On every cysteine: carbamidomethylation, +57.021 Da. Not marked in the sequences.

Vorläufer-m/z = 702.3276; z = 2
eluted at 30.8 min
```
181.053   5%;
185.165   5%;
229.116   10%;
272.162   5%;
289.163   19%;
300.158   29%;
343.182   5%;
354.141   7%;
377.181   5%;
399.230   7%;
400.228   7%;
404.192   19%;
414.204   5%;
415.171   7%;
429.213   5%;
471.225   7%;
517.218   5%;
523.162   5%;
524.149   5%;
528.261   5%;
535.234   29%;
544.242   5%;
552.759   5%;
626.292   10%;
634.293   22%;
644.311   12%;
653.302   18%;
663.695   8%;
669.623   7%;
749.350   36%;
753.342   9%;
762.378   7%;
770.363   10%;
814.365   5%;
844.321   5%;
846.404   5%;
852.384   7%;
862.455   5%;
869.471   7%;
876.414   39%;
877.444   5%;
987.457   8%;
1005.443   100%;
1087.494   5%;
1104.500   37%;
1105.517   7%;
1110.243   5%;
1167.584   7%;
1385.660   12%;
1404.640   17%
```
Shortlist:
1) ADIVENQVMDNR - good, 90%
Modified residues: none
Formula: C56H94N18O22S
Mass error: -7.4 ppm
Explained intensity: 58%
Cleavages seen: 7 of 11
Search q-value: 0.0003
Order taken from the database: A1-I3, N6-Q7, N11-R12
Labelled peaks: y2 289.163 | y3 404.192 | y4 535.234 | y5 634.293 | y7 876.414 | y8 1005.443 | y9 1104.500 | y9++ 552.759 | b3 300.158 | b4 399.230 | b5 528.261 | b7 770.363 | y4-H2O 517.218 | y9-NH3 1087.494 | y9-NH3++ 544.242 | b7-NH3 753.342 | a3 272.162 | int(VENQ) 471.225

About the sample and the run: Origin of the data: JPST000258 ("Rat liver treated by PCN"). The analysed material came from Rattus rattus. Experimental condition: material: liver. The protease used was trypsin. Measured on TripleTOF 5600.